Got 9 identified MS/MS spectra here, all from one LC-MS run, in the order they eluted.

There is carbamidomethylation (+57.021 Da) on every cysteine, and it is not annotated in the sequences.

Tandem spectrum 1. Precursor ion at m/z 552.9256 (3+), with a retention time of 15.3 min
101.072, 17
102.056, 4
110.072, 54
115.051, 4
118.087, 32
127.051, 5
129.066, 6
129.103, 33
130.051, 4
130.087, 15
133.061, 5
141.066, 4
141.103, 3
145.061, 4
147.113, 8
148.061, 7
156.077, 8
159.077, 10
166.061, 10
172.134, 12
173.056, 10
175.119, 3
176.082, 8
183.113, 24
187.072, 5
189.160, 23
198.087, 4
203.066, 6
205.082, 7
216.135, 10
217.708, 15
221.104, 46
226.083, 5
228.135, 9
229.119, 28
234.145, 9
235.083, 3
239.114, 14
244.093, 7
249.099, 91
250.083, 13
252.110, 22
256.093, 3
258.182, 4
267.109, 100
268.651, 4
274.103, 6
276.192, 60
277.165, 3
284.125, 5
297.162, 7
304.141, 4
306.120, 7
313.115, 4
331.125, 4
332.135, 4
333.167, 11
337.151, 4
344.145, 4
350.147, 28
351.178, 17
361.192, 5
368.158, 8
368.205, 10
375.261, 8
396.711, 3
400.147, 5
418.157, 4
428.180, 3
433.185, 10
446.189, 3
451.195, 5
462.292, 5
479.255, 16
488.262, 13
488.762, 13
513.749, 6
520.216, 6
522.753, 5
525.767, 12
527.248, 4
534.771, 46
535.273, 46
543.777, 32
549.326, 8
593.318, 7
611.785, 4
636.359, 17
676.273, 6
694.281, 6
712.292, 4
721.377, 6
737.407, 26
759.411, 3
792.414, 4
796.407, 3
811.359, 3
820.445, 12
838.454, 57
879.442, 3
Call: HNVK(gg)QASDSGTGDQV
Confidence in the match: 99%
Calculated monoisotopic mass: 1655.7499 Da
Intensity explained: 17%
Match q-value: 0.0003
Peaks accounted for: 101.072 immonium Q, 110.072 immonium H, 118.087 y1, 228.135 y2-H2O, 229.119 y2-NH3, 235.083 b2-NH3, 252.110 b2, 297.162 b4(2+), 333.167 b3-H2O, 344.145 y3-NH3, 351.178 b3, 361.192 b5(2+), 396.711 b6(2+), 593.318 b4, 721.377 b5, 792.414 b6, 879.442 b7

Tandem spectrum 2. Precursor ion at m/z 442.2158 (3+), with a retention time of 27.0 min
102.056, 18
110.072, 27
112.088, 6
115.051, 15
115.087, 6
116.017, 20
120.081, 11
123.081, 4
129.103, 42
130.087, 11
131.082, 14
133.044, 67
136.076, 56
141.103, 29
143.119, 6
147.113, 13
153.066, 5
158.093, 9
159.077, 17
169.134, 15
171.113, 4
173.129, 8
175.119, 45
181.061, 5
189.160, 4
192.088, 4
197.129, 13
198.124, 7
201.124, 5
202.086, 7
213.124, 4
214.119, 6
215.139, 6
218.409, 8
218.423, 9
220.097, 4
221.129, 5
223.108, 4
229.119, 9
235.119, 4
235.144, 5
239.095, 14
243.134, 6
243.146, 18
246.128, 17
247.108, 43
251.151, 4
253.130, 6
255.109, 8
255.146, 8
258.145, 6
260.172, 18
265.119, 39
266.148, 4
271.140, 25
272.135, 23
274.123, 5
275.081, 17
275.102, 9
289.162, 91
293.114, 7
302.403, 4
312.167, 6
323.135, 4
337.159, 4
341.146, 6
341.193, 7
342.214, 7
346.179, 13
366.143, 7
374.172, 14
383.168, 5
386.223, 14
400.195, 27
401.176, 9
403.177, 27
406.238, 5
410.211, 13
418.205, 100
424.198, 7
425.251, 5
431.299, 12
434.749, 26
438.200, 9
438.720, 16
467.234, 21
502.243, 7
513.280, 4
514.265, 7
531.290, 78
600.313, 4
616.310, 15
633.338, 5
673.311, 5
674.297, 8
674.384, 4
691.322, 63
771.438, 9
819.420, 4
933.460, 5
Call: EYVK(gg)CLENR
Confidence in the match: 99%
Calculated monoisotopic mass: 1323.6241 Da
Intensity explained: 54%
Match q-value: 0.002
Peaks accounted for: 102.056 a1, 112.088 immonium R-NH3, 133.044 immonium C(cam), 136.076 immonium Y, 158.093 y1-NH3, 175.119 y1, 215.139 int LE-CO, 243.134 int LE, 246.128 int CL-CO, 265.119 a2, 266.148 y4(2+), 272.135 y2-NH3, 274.123 int CL, 275.102 b2-H2O, 289.162 y2, 293.114 b2, 337.159 y5-H2O(2+), 342.214 int VK(gg), 374.172 b3-H2O, 400.195 y3-H2O, 401.176 y3-NH3, 403.177 int K(gg)C, 418.205 y3, 467.234 y6(2+), 502.243 int VK(gg)C, 513.280 y4-H2O, 514.265 y4-NH3, 531.290 y4, 616.310 b4-H2O, 673.311 y5-H2O, 674.297 y5-NH3, 691.322 y5, 933.460 y6

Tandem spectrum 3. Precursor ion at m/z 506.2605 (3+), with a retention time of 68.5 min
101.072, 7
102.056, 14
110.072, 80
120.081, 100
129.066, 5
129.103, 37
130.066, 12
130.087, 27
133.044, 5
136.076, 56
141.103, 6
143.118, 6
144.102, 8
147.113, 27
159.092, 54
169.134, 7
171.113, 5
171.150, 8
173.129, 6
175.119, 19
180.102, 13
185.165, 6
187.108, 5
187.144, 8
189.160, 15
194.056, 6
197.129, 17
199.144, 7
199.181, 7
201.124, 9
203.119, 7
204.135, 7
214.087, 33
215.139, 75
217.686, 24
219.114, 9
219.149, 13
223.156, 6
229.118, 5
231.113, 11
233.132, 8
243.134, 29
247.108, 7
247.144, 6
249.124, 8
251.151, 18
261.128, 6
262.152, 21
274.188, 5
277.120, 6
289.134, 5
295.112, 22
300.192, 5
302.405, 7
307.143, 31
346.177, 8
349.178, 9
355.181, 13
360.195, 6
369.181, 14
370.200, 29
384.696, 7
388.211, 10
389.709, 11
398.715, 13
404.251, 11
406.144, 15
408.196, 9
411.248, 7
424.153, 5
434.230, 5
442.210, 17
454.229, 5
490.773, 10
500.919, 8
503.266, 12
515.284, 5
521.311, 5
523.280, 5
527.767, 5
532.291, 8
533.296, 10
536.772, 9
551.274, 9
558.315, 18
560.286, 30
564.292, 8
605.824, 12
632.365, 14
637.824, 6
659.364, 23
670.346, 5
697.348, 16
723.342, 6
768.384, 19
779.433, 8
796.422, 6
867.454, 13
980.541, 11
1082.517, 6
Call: LEFM(ox)LVAHGPVCK
Confidence in the match: 99%
Calculated monoisotopic mass: 1515.7578 Da
Intensity explained: 44%
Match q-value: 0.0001
Peaks accounted for: 102.056 immonium E, 110.072 immonium H, 120.081 immonium F, 129.103 y1-H2O, 130.087 y1-NH3, 133.044 immonium C(cam), 147.113 y1, 215.139 a2, 243.134 b2, 289.134 y2-H2O, 307.143 y2, 349.178 y6(2+), 360.195 int M(ox)LV, 384.696 y7(2+), 406.144 int EFM(ox)-H2O, 408.196 int FM(ox)L, 424.153 int EFM(ox), 434.230 y8(2+), 490.773 y9(2+), 503.266 y4, 532.291 y10-CH4SO(2+), 560.286 y5, 564.292 y10(2+), 605.824 b11(2+), 637.824 y11(2+), 697.348 y6, 768.384 y7, 867.454 y8, 980.541 y9

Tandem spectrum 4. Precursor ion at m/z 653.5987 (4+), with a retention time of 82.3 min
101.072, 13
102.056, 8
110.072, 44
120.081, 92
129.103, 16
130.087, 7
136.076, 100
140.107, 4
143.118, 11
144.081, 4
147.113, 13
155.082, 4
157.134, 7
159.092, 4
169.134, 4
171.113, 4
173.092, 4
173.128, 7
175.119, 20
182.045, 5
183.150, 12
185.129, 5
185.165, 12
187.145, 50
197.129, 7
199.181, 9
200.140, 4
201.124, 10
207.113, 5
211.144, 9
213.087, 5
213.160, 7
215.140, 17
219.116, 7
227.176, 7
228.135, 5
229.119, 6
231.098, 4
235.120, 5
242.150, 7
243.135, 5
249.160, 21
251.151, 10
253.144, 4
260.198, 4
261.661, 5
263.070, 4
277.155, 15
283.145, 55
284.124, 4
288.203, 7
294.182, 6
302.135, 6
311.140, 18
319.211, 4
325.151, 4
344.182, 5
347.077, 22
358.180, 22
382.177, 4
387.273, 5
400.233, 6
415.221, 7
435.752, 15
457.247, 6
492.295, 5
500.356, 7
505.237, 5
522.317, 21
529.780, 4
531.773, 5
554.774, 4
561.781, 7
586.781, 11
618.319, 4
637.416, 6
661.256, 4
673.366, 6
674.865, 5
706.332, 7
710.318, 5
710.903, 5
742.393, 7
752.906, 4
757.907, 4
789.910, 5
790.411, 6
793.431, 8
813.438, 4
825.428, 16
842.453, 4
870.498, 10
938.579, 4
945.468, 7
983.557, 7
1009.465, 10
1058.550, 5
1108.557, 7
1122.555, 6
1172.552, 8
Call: LHHLQLGALPLM(ox)VPDM(ox)AGYPHIR
Confidence in the match: 90%
Calculated monoisotopic mass: 2610.3563 Da
Intensity explained: 30%
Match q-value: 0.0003
Peaks accounted for: 101.072 immonium Q, 110.072 immonium H, 136.076 immonium Y, 175.119 y1, 242.150 int LGA, 251.151 b2, 261.661 y4(2+), 288.203 y2, 358.180 int PLM(ox), 400.233 b7(2+), 435.752 b8(2+), 457.247 int PLM(ox)V, 492.295 b9(2+), 522.317 y4, 586.781 y10(2+), 813.438 y7, 870.498 b8, 1108.557 y10-CH4SO, 1172.552 y10
Likely interfering peptide: FYATEIILGLEHM(ox)HNR, 3+, precursor 654.00. Ions: 311.140 b2, 382.177 b3, 710.318 y5, 1009.465 y8, 1122.555 y9

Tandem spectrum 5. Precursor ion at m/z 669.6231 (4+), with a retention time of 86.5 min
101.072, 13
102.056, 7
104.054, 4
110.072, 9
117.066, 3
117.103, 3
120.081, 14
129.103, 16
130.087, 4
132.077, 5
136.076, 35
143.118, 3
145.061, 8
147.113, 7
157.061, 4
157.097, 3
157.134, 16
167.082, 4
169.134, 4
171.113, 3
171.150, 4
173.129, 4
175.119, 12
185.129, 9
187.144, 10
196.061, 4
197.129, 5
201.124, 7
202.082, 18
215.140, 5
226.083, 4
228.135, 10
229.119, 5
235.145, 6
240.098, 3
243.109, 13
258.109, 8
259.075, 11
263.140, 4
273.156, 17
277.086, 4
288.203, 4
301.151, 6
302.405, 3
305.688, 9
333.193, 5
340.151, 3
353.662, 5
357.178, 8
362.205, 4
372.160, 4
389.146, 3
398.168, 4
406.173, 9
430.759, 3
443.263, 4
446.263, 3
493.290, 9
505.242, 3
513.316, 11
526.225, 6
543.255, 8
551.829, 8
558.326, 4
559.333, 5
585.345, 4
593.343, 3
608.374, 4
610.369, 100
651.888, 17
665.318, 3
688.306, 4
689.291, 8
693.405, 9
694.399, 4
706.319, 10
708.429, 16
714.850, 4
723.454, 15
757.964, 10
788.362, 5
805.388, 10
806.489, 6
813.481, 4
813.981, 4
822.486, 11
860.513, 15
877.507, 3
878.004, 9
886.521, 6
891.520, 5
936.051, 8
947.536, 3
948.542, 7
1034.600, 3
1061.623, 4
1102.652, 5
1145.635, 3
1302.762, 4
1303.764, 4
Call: SGGVNQYVVQEVLSIK(gg)HLPPQLR
Confidence in the match: 99%
Calculated monoisotopic mass: 2674.4555 Da
Intensity explained: 72%
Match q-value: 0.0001
Peaks accounted for: 101.072 immonium Q, 102.056 immonium E, 110.072 immonium H, 117.066 a2, 129.103 int GV-CO, 136.076 immonium Y, 145.061 b2, 157.097 int GV, 173.129 int LS-CO, 175.119 y1, 201.124 int LS, 202.082 b3, 228.135 int VQ, 229.119 int EV, 235.145 int YV-CO, 240.098 int QE-H2O, 243.109 int NQ, 258.109 int QE, 263.140 int YV, 273.156 a4, 288.203 y2, 301.151 b4, 305.688 y5(2+), 357.178 int VQE, 398.168 b5-NH3, 406.173 int NQY, 430.759 y7(2+), 443.263 int SIK(gg), 493.290 int IK(gg)H, 505.242 int VNQY, 513.316 y4, 526.225 b6-NH3, 543.255 b6, 551.829 y8(2+), 593.343 y5-NH3, 608.374 y9(2+), 610.369 y5, 651.888 y10(2+), 688.306 b7-H2O, 689.291 b7-NH3, 706.319 b7, 708.429 y11(2+), 723.454 y6, 757.964 y12(2+), 788.362 b8-NH3, 805.388 b8, 813.481 y13-H2O(2+), 813.981 y13-H2O(2+) iso1, 822.486 y13(2+), 860.513 y7, 877.507 y14-H2O(2+), 878.004 y14-NH3(2+), 886.521 y14(2+), 936.051 y15(2+), 1102.652 y8, 1302.762 y10, 1303.764 y10 iso1

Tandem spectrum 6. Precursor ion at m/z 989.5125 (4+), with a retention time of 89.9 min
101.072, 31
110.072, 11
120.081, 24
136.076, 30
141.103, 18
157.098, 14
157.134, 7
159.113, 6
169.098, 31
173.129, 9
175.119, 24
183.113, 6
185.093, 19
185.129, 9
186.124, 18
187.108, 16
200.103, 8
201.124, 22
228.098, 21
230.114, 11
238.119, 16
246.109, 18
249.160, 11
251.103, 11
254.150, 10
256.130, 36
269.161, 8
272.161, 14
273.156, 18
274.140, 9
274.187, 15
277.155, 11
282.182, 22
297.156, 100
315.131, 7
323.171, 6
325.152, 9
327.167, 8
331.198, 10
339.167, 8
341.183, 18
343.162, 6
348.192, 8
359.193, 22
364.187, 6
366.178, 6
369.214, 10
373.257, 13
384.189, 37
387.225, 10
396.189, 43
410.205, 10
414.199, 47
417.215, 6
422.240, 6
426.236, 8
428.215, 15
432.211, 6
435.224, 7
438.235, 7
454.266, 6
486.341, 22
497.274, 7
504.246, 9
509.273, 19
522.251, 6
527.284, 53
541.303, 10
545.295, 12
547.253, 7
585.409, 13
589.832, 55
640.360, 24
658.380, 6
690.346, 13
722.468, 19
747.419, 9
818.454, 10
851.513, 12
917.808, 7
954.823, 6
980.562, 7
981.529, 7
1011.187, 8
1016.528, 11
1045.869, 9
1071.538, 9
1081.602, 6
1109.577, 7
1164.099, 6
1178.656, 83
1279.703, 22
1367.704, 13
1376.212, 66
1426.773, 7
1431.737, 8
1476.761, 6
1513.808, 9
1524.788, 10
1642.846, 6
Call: LSVSSALYSPAQPSLQALHAYQESFTPTEEHVLVVR
Confidence in the match: 99%
Calculated monoisotopic mass: 3954.0163 Da
Intensity explained: 75%
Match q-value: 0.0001
Peaks accounted for: 101.072 immonium Q, 110.072 immonium H, 120.081 immonium F, 136.076 immonium Y, 141.103 int PA-CO, 157.098 int SP-CO, 157.134 int AL-CO, 159.113 int SV-CO, 169.098 int PA, 173.129 a2, 175.119 y1, 183.113 b2-H2O, 185.093 int SP, 185.129 int AL, 187.108 int SV, 200.103 int AQ, 201.124 b2, 228.098 int SSA-H2O, 238.119 int SPA-H2O, 246.109 int SSA, 249.160 int LY-CO, 251.103 int YS, 254.150 int SAL-H2O, 256.130 int SPA, 272.161 int SAL, 274.140 int SVS, 274.187 y2, 277.155 int LY, 282.182 b3-H2O, 297.156 int PAQ, 348.192 int ALY, 359.193 int SSAL, 364.187 int LYS, 366.178 int EHV, 369.214 b4-H2O, 373.257 y3, 384.189 int SPAQ, 387.225 b4, 426.236 int QPSL, 435.224 int SALY, 486.341 y4, 497.274 int PSLQA, 527.284 b6-H2O, 541.303 y9(2+), 545.295 b6, 585.409 y5, 589.832 y10(2+), 640.360 y11(2+), 658.380 b7, 722.468 y6, 851.513 y7, 917.808 y24(3+), 980.562 y8, 1016.528 y27(3+), 1071.538 y18(2+), 1081.602 y9, 1178.656 y10, 1279.703 y11, 1367.704 y24-NH3(2+), 1376.212 y24(2+), 1426.773 y12, 1431.737 y25-NH3(2+), 1513.808 y13, 1642.846 y14

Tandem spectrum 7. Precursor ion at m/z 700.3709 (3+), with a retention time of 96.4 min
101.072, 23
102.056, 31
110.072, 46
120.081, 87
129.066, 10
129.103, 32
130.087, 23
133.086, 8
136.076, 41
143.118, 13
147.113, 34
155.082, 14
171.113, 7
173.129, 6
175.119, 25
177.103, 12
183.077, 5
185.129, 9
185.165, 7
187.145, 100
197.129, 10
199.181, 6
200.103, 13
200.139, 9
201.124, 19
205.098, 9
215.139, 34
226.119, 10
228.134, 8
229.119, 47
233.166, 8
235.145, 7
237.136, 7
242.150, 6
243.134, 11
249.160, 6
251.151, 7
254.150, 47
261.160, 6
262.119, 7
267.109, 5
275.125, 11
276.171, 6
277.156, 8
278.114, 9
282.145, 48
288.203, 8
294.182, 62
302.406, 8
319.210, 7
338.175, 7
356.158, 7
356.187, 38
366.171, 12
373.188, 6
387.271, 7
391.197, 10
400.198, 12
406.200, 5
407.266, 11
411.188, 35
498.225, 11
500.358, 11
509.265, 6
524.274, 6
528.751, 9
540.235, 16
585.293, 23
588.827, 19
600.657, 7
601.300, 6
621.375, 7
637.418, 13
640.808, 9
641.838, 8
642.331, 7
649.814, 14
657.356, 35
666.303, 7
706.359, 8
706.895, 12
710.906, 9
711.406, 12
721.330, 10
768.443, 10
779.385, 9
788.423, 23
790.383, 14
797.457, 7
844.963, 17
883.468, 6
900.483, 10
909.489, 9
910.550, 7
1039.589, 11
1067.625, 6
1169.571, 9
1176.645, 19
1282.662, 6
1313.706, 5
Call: (pyro)-QAVEIYVHHEIYNLIFK
Confidence in the match: 99%
Calculated monoisotopic mass: 2098.0888 Da
Intensity explained: 62%
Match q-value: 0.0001
Peaks accounted for: 101.072 immonium Q, 102.056 immonium E, 110.072 immonium H, 120.081 immonium F, 129.103 y1-H2O, 130.087 y1-NH3, 136.076 immonium Y, 143.118 int AV-CO, 147.113 y1, 155.082 a2, 171.113 int AV, 183.077 b2, 200.139 int NL-CO, 201.124 int VE-CO, 215.139 int EI-CO, 228.134 int NL, 229.119 int VE, 233.166 int IF-CO, 237.136 int VH, 243.134 int EI, 254.150 a3, 261.160 int IF, 267.109 int HE, 275.125 int HH, 276.171 y2-H2O, 277.156 y2-NH3, 278.114 int YN, 282.145 b3, 294.182 y2, 391.197 int IYN, 400.198 int YVH, 406.200 int EIY, 407.266 y3, 411.188 b4, 524.274 b5, 588.827 y9(2+), 657.356 y10(2+), 706.895 y11(2+), 788.423 y12(2+), 790.383 b13(2+), 797.457 y6, 844.963 y13(2+), 900.483 y14-H2O(2+), 909.489 y14(2+), 910.550 y7, 1039.589 y8, 1176.645 y9, 1313.706 y10

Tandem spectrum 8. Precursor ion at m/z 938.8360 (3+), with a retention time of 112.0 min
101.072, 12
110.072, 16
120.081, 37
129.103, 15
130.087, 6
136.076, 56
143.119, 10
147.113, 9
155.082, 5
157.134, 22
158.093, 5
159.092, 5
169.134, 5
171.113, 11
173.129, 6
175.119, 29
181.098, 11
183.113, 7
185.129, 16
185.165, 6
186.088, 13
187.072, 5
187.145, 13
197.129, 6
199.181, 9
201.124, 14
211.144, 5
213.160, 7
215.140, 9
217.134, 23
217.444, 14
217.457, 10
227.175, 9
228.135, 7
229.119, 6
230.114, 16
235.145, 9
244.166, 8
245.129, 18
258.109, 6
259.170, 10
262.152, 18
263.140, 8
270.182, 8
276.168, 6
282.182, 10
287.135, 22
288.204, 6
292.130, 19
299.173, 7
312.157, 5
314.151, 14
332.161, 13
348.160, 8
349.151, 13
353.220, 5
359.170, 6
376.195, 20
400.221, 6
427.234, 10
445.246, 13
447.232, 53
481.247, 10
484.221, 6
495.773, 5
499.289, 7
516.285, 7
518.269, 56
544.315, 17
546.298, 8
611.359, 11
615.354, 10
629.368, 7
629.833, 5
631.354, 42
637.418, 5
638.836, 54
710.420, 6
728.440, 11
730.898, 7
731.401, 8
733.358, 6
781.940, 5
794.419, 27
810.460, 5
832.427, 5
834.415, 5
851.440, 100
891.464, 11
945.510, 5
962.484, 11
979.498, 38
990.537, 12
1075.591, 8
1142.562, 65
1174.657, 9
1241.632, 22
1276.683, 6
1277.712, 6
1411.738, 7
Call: ALPFSLVSM(ox)LVTQGLVYQGYLAANSR
Confidence in the match: 99%
Calculated monoisotopic mass: 2813.4786 Da
Intensity explained: 71%
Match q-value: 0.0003
Peaks accounted for: 101.072 immonium Q, 120.081 immonium F, 136.076 immonium Y, 143.119 int GL-CO, 157.134 a2, 158.093 y1-NH3, 171.113 int GL, 173.129 int SL-CO, 175.119 y1, 183.113 int SL-H2O, 185.129 b2, 185.165 int LV-CO, 186.088 int QG, 201.124 int SL, 211.144 int LP, 213.160 int LV, 217.134 int PF-CO, 230.114 int TQ, 235.145 int VY-CO, 245.129 int PF, 262.152 y2, 263.140 int VY, 270.182 int GLV, 282.182 b3, 287.135 int TQG, 292.130 int YQ, 299.173 int QGL, 314.151 int PFS-H2O, 332.161 int PFS, 348.160 int SM(ox)L, 349.151 int YQG, 359.170 y3-NH3, 376.195 y3, 400.221 int TQGL, 445.246 int LPFS, 447.232 y4, 481.247 y9-H2O(2+), 516.285 b5, 518.269 y5, 544.315 int PFSLV, 611.359 b6-H2O, 629.368 b6, 631.354 y6, 710.420 b7-H2O, 728.440 b7, 794.419 y7, 834.415 y8-NH3, 851.440 y8, 979.498 y9, 1075.591 b10, 1142.562 y10, 1174.657 b11, 1241.632 y11, 1411.738 y13

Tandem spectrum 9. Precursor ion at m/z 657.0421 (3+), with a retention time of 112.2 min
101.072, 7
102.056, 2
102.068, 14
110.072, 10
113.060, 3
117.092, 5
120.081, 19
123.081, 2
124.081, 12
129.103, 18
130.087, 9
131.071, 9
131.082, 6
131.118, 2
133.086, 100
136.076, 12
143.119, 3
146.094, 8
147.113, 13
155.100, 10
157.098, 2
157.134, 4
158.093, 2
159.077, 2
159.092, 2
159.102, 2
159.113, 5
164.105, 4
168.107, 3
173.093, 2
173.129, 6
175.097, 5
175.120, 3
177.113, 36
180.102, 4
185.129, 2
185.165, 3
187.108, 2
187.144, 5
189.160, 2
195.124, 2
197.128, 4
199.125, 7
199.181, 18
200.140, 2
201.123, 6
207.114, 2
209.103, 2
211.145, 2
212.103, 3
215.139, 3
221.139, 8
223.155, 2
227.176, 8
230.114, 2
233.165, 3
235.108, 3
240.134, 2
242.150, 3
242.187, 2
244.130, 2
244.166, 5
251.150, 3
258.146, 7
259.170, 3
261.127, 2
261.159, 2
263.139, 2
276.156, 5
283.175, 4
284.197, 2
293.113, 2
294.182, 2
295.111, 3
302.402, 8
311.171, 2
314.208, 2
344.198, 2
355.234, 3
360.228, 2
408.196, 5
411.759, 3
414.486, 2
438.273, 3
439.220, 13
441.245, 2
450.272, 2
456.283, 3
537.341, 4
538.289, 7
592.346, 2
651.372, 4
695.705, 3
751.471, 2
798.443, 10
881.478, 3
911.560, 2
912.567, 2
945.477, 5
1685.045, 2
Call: LLQTVLTAALM(ox)FLVYEK
Confidence in the match: 99%
Calculated monoisotopic mass: 1968.1006 Da
Intensity explained: 32%
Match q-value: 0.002
Peaks accounted for: 101.072 immonium Q, 102.056 immonium E, 120.081 immonium F, 129.103 y1-H2O, 130.087 y1-NH3, 136.076 immonium Y, 147.113 y1, 199.181 a2, 227.176 b2, 244.130 int TAA, 258.146 y2-H2O, 276.156 y2, 314.208 int TVL, 355.234 b3, 360.228 int FLV, 408.196 int LM(ox)F, 438.273 b4-H2O, 439.220 y3, 456.283 b4, 537.341 b5-H2O, 538.289 y4, 651.372 y5, 751.471 b7-H2O, 798.443 y6, 881.478 y7-CH4SO, 911.560 b9, 912.567 b9 iso1, 945.477 y7

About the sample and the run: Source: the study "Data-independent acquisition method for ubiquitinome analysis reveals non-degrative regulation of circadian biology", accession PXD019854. The sample derives from Homo sapiens. The sample: strain: U2OS; material: cells; treatment: MG132 (proteasome inhibitor); dose: 10 µM; time: 4 h; medium: DMEM with 10% fetal bovine serum; extract: diGly (K-ε-GG) antibody enrichment; fraction: pool P2. Digestion protease: trypsin. Fragmentation: HCD; instrument: Q Exactive.